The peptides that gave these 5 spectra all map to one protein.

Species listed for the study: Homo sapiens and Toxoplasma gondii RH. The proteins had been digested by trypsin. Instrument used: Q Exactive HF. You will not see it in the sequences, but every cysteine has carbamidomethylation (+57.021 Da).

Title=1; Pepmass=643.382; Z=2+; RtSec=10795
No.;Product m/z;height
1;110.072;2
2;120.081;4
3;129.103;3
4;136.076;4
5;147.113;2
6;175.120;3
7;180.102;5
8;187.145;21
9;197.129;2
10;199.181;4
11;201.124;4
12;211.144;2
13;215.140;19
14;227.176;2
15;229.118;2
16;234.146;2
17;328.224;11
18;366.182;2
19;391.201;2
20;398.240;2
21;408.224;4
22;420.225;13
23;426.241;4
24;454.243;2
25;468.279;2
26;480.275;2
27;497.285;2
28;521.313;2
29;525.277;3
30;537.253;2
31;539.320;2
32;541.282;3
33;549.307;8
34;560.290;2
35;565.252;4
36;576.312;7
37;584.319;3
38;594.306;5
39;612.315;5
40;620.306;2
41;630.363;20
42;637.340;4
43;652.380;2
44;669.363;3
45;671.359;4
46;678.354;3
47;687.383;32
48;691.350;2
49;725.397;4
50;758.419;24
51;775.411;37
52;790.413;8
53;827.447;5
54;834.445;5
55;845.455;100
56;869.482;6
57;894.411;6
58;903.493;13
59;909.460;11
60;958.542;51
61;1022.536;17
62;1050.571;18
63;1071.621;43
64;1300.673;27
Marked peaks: {"147.113": "y1 +K", "234.146": "y2 +S", "420.225": "y3 +W", "630.363": "y5 +PL", "687.383": "y6 +G", "758.419": "y7 +A", "845.455": "y8 +S", "958.542": "y9 +I", "1071.621": "y10 +L", "215.140": "b2 +TI", "328.224": "b3 +L", "129.103": "y1-H2O", "827.447": "y8-H2O", "197.129": "b2-H2O", "187.145": "a2", "199.181": "IL-CO internal", "201.124": "IS internal", "211.144": "PL internal", "227.176": "IL internal", "454.243": "GPLW internal"}
Candidate: TILISAGPLWSK
Match probability: 99%

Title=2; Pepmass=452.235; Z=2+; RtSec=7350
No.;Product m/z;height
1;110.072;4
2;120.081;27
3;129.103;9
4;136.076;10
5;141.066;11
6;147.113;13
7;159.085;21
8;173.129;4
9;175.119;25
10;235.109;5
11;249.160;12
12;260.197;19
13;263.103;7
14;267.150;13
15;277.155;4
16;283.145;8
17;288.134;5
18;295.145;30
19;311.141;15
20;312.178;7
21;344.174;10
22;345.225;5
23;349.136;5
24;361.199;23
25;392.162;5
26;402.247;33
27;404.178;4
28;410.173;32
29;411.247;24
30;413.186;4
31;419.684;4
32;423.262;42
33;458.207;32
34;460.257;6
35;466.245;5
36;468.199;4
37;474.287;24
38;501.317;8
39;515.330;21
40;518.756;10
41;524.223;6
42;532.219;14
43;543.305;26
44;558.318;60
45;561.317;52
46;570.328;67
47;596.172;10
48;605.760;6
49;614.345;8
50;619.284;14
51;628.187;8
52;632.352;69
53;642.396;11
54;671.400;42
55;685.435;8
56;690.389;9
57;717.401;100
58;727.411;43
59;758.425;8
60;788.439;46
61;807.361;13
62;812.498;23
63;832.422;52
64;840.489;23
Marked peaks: {"147.113": "y1 +K", "260.197": "y2 +I", "423.262": "y3 +Y", "570.328": "y4 +F", "717.401": "y5 +F", "832.422": "y6 +D", "129.103": "y1-H2O", "277.155": "y4-NH3 2+", "410.173": "DFF internal", "458.207": "FFY internal", "120.081": "F immonium", "136.076": "Y immonium"}
Candidate: ADFFYIK
Match probability: 99%

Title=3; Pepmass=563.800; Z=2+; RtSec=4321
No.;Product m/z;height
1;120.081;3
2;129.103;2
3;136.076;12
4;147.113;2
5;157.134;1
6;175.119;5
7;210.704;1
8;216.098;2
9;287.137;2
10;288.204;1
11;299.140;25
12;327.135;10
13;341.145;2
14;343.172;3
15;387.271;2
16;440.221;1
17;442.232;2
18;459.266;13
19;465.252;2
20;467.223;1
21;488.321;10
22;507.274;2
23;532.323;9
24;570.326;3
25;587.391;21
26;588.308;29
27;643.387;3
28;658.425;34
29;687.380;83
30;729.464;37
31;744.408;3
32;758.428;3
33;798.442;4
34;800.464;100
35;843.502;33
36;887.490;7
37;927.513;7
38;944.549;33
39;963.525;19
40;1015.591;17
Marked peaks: {"175.119": "y1 +R", "459.266": "y4 +VNA", "588.308": "y5 +E", "687.380": "y6 +V", "800.464": "y7 +I", "963.525": "y8 +Y", "327.135": "b2 +YY", "440.221": "b3 +I", "343.172": "y3-NH3", "299.140": "a2", "442.232": "VEVN internal", "136.076": "Y immonium"}
Candidate: YYIVEVNAR
Match probability: 99%

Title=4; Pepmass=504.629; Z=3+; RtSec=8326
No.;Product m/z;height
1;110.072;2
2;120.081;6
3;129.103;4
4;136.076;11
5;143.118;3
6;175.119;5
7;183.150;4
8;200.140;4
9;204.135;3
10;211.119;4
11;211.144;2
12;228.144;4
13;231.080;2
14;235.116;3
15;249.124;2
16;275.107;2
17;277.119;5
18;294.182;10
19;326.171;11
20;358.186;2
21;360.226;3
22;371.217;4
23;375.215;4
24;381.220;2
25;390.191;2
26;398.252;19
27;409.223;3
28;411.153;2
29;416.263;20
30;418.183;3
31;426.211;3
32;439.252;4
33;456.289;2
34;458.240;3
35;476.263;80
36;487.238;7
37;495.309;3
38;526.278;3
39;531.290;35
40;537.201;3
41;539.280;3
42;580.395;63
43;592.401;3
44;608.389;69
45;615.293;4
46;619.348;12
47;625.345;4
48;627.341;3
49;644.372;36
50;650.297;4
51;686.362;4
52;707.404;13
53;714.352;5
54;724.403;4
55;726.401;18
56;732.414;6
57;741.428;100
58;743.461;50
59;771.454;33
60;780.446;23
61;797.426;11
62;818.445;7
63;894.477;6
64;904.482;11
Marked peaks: {"175.119": "y1 +R", "416.263": "y4 +LAG", "531.290": "y5 +D", "644.372": "y6 +L", "741.428": "y7 +P", "371.217": "y7 2+", "228.144": "b2 +RA", "398.252": "b4 +VA", "495.309": "b5 +P", "608.389": "b6 +I", "771.454": "b7 +Y", "627.341": "y6-NH3", "724.403": "y7-NH3", "211.119": "b2-NH3", "580.395": "a6", "743.461": "a7", "183.150": "PI-CO internal", "211.144": "PI internal", "326.171": "PLD internal", "136.076": "Y immonium"}
Candidate: RAVAPIYPLDLAGR
Match probability: 99%

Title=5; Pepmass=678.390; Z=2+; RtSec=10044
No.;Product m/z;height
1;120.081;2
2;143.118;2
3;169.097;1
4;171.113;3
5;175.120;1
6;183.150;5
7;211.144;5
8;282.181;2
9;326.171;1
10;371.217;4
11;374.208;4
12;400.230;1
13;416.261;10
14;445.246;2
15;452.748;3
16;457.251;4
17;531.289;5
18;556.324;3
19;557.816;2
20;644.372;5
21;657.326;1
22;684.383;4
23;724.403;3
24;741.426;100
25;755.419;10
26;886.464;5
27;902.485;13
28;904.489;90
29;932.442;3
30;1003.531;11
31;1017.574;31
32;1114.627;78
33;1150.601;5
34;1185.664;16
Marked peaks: {"175.120": "y1 +R", "416.261": "y4 +LAG", "531.289": "y5 +D", "644.372": "y6 +L", "741.426": "y7 +P", "371.217": "y7 2+", "904.489": "y8 +Y", "452.748": "y8 2+", "1017.574": "y9 +I", "1114.627": "y10 +P", "557.816": "y10 2+", "1185.664": "y11 +A", "171.113": "b2 +AV", "724.403": "y7-NH3", "143.118": "a2", "169.097": "AP internal", "183.150": "PI-CO internal", "211.144": "PI internal", "282.181": "API internal", "326.171": "PLD internal", "374.208": "PIY internal", "445.246": "APIY internal"}
Candidate: AVAPIYPLDLAGR
Match probability: 99%

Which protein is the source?
Carbamoyl phosphate synthetase II (BN1205_030630, B9QN40, Toxoplasma gondii).